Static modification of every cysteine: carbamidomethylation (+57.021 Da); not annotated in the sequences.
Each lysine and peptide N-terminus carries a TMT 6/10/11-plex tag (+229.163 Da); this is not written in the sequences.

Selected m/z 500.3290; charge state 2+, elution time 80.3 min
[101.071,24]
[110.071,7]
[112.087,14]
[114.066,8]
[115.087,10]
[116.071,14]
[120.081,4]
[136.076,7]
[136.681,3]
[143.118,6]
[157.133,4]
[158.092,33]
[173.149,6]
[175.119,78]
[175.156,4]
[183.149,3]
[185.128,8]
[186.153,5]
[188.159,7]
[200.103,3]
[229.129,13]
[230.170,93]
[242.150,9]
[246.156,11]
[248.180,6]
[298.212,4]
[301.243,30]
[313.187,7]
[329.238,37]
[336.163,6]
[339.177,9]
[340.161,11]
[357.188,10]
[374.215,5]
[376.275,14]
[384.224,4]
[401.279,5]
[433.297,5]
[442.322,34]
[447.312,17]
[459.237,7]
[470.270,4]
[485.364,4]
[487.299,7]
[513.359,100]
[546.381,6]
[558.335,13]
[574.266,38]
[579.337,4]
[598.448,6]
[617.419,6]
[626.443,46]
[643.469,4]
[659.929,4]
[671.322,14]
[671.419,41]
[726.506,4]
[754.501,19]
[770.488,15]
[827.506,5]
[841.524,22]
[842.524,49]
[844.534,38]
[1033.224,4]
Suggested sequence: VLALQAR
Reliability: tentative, 50%
Not ruled out: VLAIQAR (tentative, 50%)
Explained peaks under the best match:
| m/z | ion |
|---|---|
| 175.119 | y(1) |
| 246.156 | y(2) |
| 374.215 | y(3) |
| 487.299 | y(4) |
| 558.335 | y(5) |
| 671.419 | y(6) |
| 329.238 | b(1) |
| 442.322 | b(2) |
| 513.359 | b(3) |
| 626.443 | b(4) |
| 754.501 | b(5) |
| 158.092 | y(1)-NH3 |
| 229.129 | y(2)-NH3 |
| 357.188 | y(3)-NH3 |
| 470.270 | y(4)-NH3 |
| 301.243 | a(1) |
| 485.364 | a(3) |
| 598.448 | a(4) |
| 726.506 | a(5) |
| 157.133 | int(LA-CO) |
| 185.128 | int(LA) |
| 200.103 | int(QA) |
| 242.150 | int(LQ) |
| 298.212 | int(LAL) |
| 313.187 | int(ALQ) |
| 384.224 | int(ALQA) |
| 101.071 | immonium Q |
| 112.087 | immonium R-NH3 |
| 230.170 | whole tag |

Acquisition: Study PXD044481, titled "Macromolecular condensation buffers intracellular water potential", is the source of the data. The biological source of the sample is Mus musculus. Sample details: material: primary lung fibroblasts; tmt channels: control, hypoosmotic, hyperosmotic, low temperature, high temperature (duplicates) mixed in one run. Digestion enzyme: trypsin. Acquisition: HCD on Q Exactive.